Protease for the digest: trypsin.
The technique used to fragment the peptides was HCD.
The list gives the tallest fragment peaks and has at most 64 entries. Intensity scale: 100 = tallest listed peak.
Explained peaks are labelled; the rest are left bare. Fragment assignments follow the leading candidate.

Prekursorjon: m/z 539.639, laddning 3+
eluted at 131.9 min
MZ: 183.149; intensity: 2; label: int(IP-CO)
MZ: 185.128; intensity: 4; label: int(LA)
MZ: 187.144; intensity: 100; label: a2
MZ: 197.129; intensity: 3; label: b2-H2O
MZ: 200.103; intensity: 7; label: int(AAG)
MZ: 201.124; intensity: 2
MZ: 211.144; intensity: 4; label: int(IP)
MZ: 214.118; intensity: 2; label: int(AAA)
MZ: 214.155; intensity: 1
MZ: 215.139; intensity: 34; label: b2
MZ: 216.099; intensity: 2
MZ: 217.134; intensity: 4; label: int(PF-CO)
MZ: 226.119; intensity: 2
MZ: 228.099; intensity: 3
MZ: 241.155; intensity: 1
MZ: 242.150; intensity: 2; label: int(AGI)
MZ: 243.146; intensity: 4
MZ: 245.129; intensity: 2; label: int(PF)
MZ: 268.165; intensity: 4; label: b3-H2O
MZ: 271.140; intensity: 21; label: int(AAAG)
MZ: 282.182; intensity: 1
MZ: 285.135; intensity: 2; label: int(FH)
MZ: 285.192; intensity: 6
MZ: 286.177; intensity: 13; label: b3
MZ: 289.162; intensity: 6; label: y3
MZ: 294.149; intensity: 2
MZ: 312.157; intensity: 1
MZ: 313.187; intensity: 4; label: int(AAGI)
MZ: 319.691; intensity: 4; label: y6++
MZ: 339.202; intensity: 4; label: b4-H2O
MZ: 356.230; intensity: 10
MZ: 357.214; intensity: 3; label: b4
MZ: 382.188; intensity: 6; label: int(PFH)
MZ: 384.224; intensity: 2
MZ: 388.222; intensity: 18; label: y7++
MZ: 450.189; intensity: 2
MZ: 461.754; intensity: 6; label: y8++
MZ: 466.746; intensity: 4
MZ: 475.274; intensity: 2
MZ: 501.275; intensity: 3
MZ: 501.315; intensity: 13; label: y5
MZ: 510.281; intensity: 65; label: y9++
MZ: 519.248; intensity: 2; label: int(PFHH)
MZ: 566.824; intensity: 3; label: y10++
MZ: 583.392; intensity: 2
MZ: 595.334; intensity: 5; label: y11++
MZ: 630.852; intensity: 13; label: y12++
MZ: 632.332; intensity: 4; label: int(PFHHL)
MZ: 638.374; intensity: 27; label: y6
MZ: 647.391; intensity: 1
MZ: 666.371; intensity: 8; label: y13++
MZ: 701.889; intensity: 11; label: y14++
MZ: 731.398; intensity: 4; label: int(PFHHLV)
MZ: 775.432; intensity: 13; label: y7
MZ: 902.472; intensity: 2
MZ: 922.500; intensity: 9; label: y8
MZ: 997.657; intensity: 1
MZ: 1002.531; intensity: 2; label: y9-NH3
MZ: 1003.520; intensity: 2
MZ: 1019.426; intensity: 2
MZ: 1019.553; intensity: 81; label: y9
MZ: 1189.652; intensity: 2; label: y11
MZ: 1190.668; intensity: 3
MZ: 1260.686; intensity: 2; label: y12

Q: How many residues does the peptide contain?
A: The peptide has 16 residues.

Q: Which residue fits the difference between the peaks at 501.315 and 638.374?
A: The step is 137.059; histidine (H) has residue mass 137.059 and matches it.

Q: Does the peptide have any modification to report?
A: No, there is none to report.

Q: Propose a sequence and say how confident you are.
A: TLAAAGIPFHHLVGGR
Probability correct: 99%